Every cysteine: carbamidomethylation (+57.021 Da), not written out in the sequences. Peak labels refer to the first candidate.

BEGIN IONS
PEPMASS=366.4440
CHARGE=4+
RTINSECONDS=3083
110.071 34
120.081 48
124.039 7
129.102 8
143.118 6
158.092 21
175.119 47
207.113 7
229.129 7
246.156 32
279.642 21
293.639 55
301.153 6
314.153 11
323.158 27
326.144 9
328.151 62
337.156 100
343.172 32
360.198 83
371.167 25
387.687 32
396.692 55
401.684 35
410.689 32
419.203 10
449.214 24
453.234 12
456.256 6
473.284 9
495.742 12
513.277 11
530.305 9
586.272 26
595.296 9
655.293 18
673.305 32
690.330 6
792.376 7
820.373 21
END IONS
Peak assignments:
m/z 110.071: imm. H
m/z 120.081: imm. F
m/z 158.092: y1-NH3
m/z 175.119: y1
m/z 229.129: y2-NH3
m/z 246.156: y2
m/z 293.639: b4 2+
m/z 328.151: b5-H2O 2+
m/z 337.156: b5 2+
m/z 343.172: y3-NH3
m/z 360.198: y3
m/z 401.684: b6-H2O 2+
m/z 410.689: b6 2+
m/z 449.214: b3
m/z 456.256: y4-NH3
m/z 473.284: y4
m/z 495.742: b8 2+
m/z 513.277: y5-NH3
m/z 530.305: y5
m/z 586.272: b4
m/z 655.293: b5-H2O
m/z 673.305: b5
m/z 792.376: a6
m/z 820.373: b6
Best candidate: RYEHSFIGLNAR
Probability: 0.99
Competing matches: none in contention
Chemical formula: C65H99N21O18
Calculated monoisotopic mass: 1461.7477 Da
Share of listed intensity explained: 75%
Cleavages seen: 9 of 11
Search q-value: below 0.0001
Source protein: Aminotransferase (wlaK, A0AAI8MKR7)
Position in protein: 221-232
Protein's organism: Helicobacter cinaedi
Measured neutral mass: 1461.747 Da
Residues whose order the peaks leave open: R1-E3

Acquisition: The sample was prepared from Helicobacter cinaedi CCUG 18818 = ATCC BAA-847. Conditions of this sample: strain: ATCC BAA-847. Digestion: trypsin. These spectra were measured on Q Exactive HF.